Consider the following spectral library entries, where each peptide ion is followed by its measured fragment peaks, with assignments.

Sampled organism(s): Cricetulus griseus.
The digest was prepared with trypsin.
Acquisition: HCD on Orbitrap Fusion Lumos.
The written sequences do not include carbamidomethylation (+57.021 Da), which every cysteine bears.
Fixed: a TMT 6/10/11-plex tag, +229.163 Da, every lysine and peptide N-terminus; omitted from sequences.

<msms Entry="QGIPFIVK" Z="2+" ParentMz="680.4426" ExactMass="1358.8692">
<Mz>120.0808 173.1495 175.1188 176.1595 178.2584 178.2651 186.1528 188.1597 217.1335 221.1599 230.1702 245.1284 247.1966 248.1808 272.1716 303.1013 315.2596 318.2153 320.2285 329.2388 330.2190 330.2342 343.2547 358.2127 358.2295 376.2762 387.2556 414.2480 415.2283 415.2500 429.2861 431.2975 442.3217 457.2800 475.3441 483.3137 489.3597 500.3398 528.3346 588.4282 625.3864 671.9286 675.4204 677.4330 691.4324 692.4353 735.4961 744.4603 772.4553 799.5016 814.5391 832.4879 832.5493 857.5439 885.5394 945.6323 984.6088 1002.6542 1113.6875 1130.7144 1185.7194 1187.7362 1202.7473 1204.7600</Mz>
<height>2 4 2 4 11 5 3 2 4 1 52 12 2 10 2 2 2 2 2 1 1 13 3 10 23 39 3 2 1 69 2 1 3 4 29 2 1 48 63 16 2 3 7 5 1 2 7 6 16 1 2 2 100 6 11 3 5 12 2 3 2 2 23 16</height>
<annotation>"immonium F" "" "" "" "" "" "" "" "internal-PF-CO" "" "tag ion" "internal-PF" "" "" "" "" "" "" "" "" "" "a1" "" "internal-IPF" "b1" "y1" "a2" "" "" "b2" "" "" "" "internal-PFIV" "y2" "" "" "a3" "b3" "y3" "b4" "p-NH3^2" "" "" "" "" "y4" "a5" "b5" "" "" "" "y5" "a6" "b6" "y6" "b7" "y7" "" "" "" "" "" ""</annotation>
</msms>
P(correct): 99%

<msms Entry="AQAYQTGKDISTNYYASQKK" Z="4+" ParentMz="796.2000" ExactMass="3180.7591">
<Mz>120.0809 136.0758 173.1497 178.2577 178.2644 186.1531 230.1704 248.1810 273.2127 301.2076 343.2552 376.2766 429.2662 442.3229 457.2974 474.8160 490.3198 500.3040 507.8222 529.3552 536.3323 541.7895 562.3558 565.8508 570.8430 579.8484 587.4290 600.3926 637.3876 639.3856 644.3784 653.3831 663.3670 697.4450 711.3938 724.4197 733.5339 763.4346 764.4384 768.5189 791.4260 791.9442 811.4515 881.0025 892.4739 898.4832 918.9969 948.6249 984.8729 985.5183 1000.5291 1008.5536 1019.6620 1030.6307 1082.5682 1130.6946 1158.6907 1182.7269 1277.7617 1305.7546 1434.8494 1435.2644 1436.8655 1437.2699</Mz>
<height>7 15 9 12 13 7 100 31 12 16 8 27 16 9 7 8 13 16 7 7 20 7 9 16 19 46 24 27 12 20 10 16 15 16 34 14 8 9 58 15 13 9 22 8 8 18 19 17 7 21 8 13 18 12 46 8 12 7 9 11 19 8 11 14</height>
<annotation>"" "immonium Y" "" "" "" "" "tag ion" "" "a1" "b1" "" "y1" "b2" "" "" "y4^2" "" "b3" "" "" "" "" "" "" "" "" "" "" "" "" "" "" "b4" "" "b9^2" "" "y2" "a5" "" "" "b5" "p-NH3^4" "b11^2" "y11^2" "b6" "" "b13^2" "y4" "" "" "b14^2" "" "y5" "" "" "" "" "y6" "" "" "" "" "" ""</annotation>
</msms>
P(correct): 99%